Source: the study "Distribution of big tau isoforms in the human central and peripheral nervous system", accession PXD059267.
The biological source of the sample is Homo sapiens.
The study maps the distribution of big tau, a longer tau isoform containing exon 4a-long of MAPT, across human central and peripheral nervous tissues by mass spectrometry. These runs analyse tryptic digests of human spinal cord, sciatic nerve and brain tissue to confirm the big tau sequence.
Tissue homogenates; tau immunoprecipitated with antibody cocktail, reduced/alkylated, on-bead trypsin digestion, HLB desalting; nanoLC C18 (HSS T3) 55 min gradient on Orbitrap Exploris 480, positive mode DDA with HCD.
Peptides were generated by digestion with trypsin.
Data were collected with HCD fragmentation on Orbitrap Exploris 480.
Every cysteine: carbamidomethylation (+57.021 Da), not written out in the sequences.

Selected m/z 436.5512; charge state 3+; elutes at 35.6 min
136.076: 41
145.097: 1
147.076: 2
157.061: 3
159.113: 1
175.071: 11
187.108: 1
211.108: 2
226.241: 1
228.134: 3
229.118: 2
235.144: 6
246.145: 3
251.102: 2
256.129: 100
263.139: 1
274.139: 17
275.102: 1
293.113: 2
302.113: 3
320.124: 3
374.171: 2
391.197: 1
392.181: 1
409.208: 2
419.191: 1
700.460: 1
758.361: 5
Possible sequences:
1. SSVYLQMN[Ammonia-loss]NLR (long shot, 10%)
2. SSVYLQMNN[Ammonia-loss]LR (long shot, 10%)
3. SSVYLQ[Ammonia-loss]MNNLR (long shot, 10%)
The fragments leave the site open.
Precursor neutral mass: 1306.632 Da
Fragment ions for the leading candidate: 758.36 [y6], 175.07 [b2], 274.14 [b3], 157.06 [b2-H2O], 256.13 [b3-H2O], 419.19 [b4-H2O], 147.08 [a2], 246.15 [a3], 159.11 [int(SV-CO)], 187.11 [int(SV)], 228.13 [int(NL)], 235.14 [int(VY-CO)], 263.14 [int(VY)], 136.08 [imm Y]